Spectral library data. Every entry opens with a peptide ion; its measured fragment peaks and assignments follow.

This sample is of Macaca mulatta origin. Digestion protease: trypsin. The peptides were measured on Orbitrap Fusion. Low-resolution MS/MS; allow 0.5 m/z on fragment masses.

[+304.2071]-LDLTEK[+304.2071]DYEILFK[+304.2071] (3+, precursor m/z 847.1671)
451.3(34.7) <y1>,
452.4(8.6) <y1 M+1>,
504.3(13.5),
533.3(32.5) <b2>,
598.3(63.0) <y2>,
599.4(18.1) <y2 M+1>,
654.9(11.9) <b6^2>,
711.4(59.4) <y3>,
712.4(100.0) <b7^2>,
712.9(72.6),
713.4(17.4),
793.9(25.9) <b8^2>,
794.4(21.5),
823.9(8.3),
824.6(36.7) <y4>,
825.1(8.9),
825.6(11.7),
832.9(19.1),
836.2(18.3),
858.4(43.1) <b9^2 or b5-18>,
859.0(43.4),
859.5(8.9),
863.0(10.8),
897.8(11.8),
899.0(13.3),
909.8(29.9),
914.9(69.7) <b10^2>,
915.5(60.3),
916.0(17.1),
916.5(9.9),
930.2(8.5),
935.4(10.9),
937.8(9.9),
946.6(10.0),
947.1(9.2),
953.4(11.0) <y5>,
957.5(12.5),
971.5(67.9) <b11^2>,
972.0(67.3),
972.5(14.1),
1004.1(31.8) <y11^2>,
1004.5(24.0),
1005.0(12.6),
1045.0(22.4),
1045.6(38.1) <b12^2>,
1061.6(13.8) <y12^2>,
1062.0(9.3),
1116.6(33.9) <y6>,
1117.6(20.9) <y6 M+1>,
1118.6(12.5),
1154.6(10.9),
1155.6(19.9),
1156.2(15.7),
1181.6(10.2),
1189.6(52.7),
1190.2(66.4),
1190.7(62.4),
1191.2(46.7),
1191.7(46.9),
1192.2(34.6),
1192.6(79.4),
1193.1(80.2),
1193.6(49.9),
1194.2(20.6)
Confidence: 99%

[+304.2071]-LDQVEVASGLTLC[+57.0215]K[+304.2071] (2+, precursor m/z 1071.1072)
418.3(12.4) <b1>,
451.3(27.9) <y1>,
533.3(66.0) <b2>,
611.4(58.9) <y2>,
612.4(13.9) <y2 M+1>,
661.4(43.3) <b3>,
724.4(37.2) <y3>,
732.4(14.6) <a4>,
760.5(49.5) <b4>,
761.6(12.8) <b4 M+1>,
825.5(57.4) <y4>,
826.5(13.5) <y4 M+1>,
889.5(78.5) <b5>,
943.3(11.2),
944.5(16.0),
988.5(89.6) <b6>,
989.5(18.5) <b6 M+1>,
995.6(43.5) <y6>,
996.6(13.7) <y6 M+1>,
1002.2(13.4),
1047.9(18.0),
1059.6(46.2) <b7>,
1060.5(13.0) <b7 M+1>,
1061.5(13.2),
1062.0(20.6) <parent-18^2>,
1082.6(56.8) <y7>,
1083.6(20.1) <y7 M+1>,
1098.2(12.3),
1135.6(11.2) <y8-18>,
1146.7(27.1) <b8>,
1153.7(100.0) <y8>,
1154.7(39.9) <y8 M+1>,
1167.5(12.1),
1184.4(11.6),
1185.7(13.7) <b9-18>,
1222.4(13.8),
1252.8(50.9) <y9>,
1253.7(18.3) <y9 M+1>,
1299.0(17.1),
1316.8(54.3) <b10>,
1317.8(13.4) <b10 M+1>,
1381.8(57.5) <y10>,
1382.7(15.9) <y10 M+1>,
1399.8(23.2) <b11-18>,
1417.8(29.4) <b11>,
1480.9(17.6) <y11>,
1512.9(26.2) <b12-18>,
1591.1(15.7),
1592.0(19.7),
1608.6(11.9),
1608.9(67.8) <y12>,
1609.7(13.9),
1690.8(19.4) <b13>,
1691.1(14.1),
1723.9(30.6) <y13>,
1724.9(13.8) <y13 M+1>,
1980.2(29.6),
1981.3(32.3),
1982.2(20.3),
1984.2(35.0),
1985.1(20.5),
1985.4(11.2),
1986.2(48.7),
1987.3(42.7)
Confidence: 99%